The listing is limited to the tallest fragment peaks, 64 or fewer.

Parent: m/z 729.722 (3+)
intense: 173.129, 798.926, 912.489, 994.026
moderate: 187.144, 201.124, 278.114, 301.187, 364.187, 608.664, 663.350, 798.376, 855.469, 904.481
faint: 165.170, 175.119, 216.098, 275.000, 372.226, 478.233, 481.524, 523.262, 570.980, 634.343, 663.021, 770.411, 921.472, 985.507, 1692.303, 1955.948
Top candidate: SLYNLGGSKRISISTSGGSFR
Confidence: probable, 90%
Modified residues: none
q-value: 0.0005
Source protein: Keratin, type II cytoskeletal 5 (KRT5, P13647)
Neutral mass: 2186.144 Da
Assignments:
y1 175.119
y5 523.262
y8 798.376
y12^2 634.343
y15^2 770.411
y16^2 798.926
y17^2 855.469
y18^2 912.489
y18^3 608.664
y19^2 994.026
y19^3 663.021
b2 201.124
b3 364.187
b4 478.233
y19-NH3^2 985.507
a2 173.129
internal YN 278.114

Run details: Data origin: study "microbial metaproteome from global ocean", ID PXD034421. Organism of origin: Escherichia coli. Enzymatic digestion was performed using trypsin. Measurements were performed with Q Exactive as the instrument.